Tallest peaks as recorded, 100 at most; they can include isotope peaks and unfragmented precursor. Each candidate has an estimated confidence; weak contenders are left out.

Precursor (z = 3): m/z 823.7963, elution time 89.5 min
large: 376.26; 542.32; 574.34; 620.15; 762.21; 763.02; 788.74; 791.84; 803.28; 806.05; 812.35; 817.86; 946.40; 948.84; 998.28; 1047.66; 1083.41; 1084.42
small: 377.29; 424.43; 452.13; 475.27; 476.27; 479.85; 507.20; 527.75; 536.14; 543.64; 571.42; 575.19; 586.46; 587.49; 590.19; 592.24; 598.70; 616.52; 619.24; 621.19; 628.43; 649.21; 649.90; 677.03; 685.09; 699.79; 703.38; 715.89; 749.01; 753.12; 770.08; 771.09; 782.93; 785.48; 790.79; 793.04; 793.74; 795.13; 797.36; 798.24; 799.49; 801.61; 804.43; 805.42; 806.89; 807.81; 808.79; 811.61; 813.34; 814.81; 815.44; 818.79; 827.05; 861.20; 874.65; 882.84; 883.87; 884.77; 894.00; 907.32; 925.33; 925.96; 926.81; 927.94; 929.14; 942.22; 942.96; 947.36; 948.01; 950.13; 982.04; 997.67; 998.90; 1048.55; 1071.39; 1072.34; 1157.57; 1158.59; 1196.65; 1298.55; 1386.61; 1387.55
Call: [TMT6plex]-GGYIPSGPITTIHENEVVK[TMT6plex] (firm, 99%)
Modifications: a TMT 6/10/11-plex tag on the N-terminus and a TMT 6/10/11-plex tag on K19
Elemental formula: C106[13C]8H183N25[15N]2O33
Calculated monoisotopic mass: 2468.3681 Da
Precursor error: -0.4 ppm
Bonds covered: 11 of 18
Organism: Mus musculus
Neutral mass: 2468.367 Da
Residues the ladder does not order: G1-Y3, P5-I9
Peak assignments:
y1 376.26
y2 475.27
y3 574.34
y4 703.38
y6 946.40
y7 1083.41
y7(2+) 542.32
y8 1196.65
y10(2+) 699.79
y15(2+) 925.33
y16(2+) 982.04
b3 507.20
b4 620.15
b9 1071.39
b12 1386.61
b13(2+) 762.21
b14(2+) 827.05
b15(2+) 883.87
b16(2+) 948.84
b17(2+) 998.28
b18(2+) 1047.66
y5-18 799.49
b11-18(2+) 628.43
parent-18(3+) 817.86
y1 M+1 377.29
y2 M+1 476.27
y3 M+1 575.19
b4 M+1 621.19
y6 M+1 947.36
b9 M+1 1072.34
y7 M+1 1084.42
b12 M+1 1387.55

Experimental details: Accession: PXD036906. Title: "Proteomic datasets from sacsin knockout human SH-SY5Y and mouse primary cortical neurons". The sample was prepared from Mus musculus. For digestion, trypsin was used. Fragmentation by CID. Low-resolution MS/MS; allow 0.5 m/z on fragment masses.